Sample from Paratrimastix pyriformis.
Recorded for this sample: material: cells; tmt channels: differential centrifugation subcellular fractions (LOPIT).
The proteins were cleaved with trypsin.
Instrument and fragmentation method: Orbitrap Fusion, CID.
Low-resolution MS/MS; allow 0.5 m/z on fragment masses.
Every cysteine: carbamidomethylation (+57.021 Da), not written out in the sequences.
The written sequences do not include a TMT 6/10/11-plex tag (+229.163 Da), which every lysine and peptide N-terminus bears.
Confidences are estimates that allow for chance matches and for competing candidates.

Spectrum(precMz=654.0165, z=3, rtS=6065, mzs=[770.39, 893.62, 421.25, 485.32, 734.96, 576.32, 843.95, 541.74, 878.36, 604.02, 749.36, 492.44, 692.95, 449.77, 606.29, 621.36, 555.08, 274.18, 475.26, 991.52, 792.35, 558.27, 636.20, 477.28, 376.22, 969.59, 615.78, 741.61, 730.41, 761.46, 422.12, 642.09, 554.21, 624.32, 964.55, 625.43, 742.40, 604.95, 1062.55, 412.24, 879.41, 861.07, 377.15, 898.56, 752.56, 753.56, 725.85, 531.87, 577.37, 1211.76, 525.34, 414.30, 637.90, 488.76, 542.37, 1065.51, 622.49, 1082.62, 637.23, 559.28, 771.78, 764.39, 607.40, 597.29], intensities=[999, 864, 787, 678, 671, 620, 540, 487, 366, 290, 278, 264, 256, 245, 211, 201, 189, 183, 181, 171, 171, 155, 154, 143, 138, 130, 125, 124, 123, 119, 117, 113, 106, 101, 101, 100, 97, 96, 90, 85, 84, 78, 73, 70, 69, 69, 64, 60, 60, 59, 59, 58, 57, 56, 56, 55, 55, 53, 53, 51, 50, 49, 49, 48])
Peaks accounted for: 274.18 [y2+]; 421.25 [y3+]; 621.36 [y5+]; 749.36 [y6+]; 878.36 [y7+]; 991.52 [y8+]; 1062.55 [y9+]; 531.87 [y9++]; 615.78 [y11++]; 692.95 [y13++]; 475.26 [b3+]; 576.32 [b4+]; 730.41 [b6+]; 898.56 [b8+]; 449.77 [b8++]; 969.59 [b9+]; 485.32 [b9++]; 1082.62 [b10+]; 541.74 [b10++]; 1211.76 [b11+]; 606.29 [b11++]; 734.96 [b13++]; 770.39 [b14++]; 843.95 [b15++]; 893.62 [b16++]; 597.29 [b11-H2O++]; 725.85 [b13-H2O++]; 761.46 [b14-H2O++]; 376.22 [a2+]; 558.27 [b4-H2O+ or y10-H2O++]; 422.12 [y3+ iso1]; 577.37 [b4+ iso1]; 622.49 [y5+ iso1]; 879.41 [y7+ iso1]
Match: SSATPGPAALEQEAFVR
Confidence in the match: 0.99
Alternative assignments: none found
Modified residues: only the fixed ones
Formula: C83[13C]4H139N22[15N]O28
Calculated mass: 1959.0264 Da
Error: +0.6 ppm
Matched intensity: 76%
Backbone bonds with an ion: 12 of 16
From protein: ATP-binding cassette sub-family A member 1 (PAPYR_655, A0ABQ8UU58)
Location: 882-898
Organism: Paratrimastix pyriformis